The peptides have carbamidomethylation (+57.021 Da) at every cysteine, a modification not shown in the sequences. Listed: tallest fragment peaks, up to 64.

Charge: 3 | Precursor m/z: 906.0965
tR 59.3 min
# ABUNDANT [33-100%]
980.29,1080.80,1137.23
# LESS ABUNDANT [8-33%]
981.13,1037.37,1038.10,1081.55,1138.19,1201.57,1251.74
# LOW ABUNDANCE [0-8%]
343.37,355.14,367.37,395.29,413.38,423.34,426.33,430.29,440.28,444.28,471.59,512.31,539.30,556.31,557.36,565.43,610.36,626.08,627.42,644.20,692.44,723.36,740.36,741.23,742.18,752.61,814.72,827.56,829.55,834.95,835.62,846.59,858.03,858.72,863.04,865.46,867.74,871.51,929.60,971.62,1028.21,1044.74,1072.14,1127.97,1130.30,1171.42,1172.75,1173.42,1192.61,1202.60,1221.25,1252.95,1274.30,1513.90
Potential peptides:
  DVTGALSNPSFFNYGVESHEAYRR | 0.90
Modified residues: none; Elemental formula: C120H174N34O39; Precursor error: -0.0 ppm; Bonds covered: 8 of 23; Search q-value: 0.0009; Order not fixed by the main ion series: D1-V2, T3-G4, P9-F11, F12-V16, E17-R24
Fragment ions: 814.72: y13++, 980.29: y16++, 1037.37: y17++, 1080.80: y18++, 1137.23: y19++, 1172.75: y20++, 1251.74: y22++, 444.28: b5, 557.36: b6, 835.62: b16++, 355.14: b4-H2O, 426.33: b5-H2O, 539.30: b6-H2O

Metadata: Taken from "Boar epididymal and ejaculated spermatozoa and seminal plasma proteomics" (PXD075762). Species of origin: Sus scrofa domesticus. Sample conditions: strain: Pietrain; material: epididymal spermatozoa; health: mature fertile; fraction: gel band 14; extract: SDS extraction, SDS-PAGE in-gel tryptic digest. Protease for the digest: trypsin. Fragmentation: CID; instrument: LTQ Orbitrap Velos. Fragment masses are of low resolution, good to about 0.5 m/z.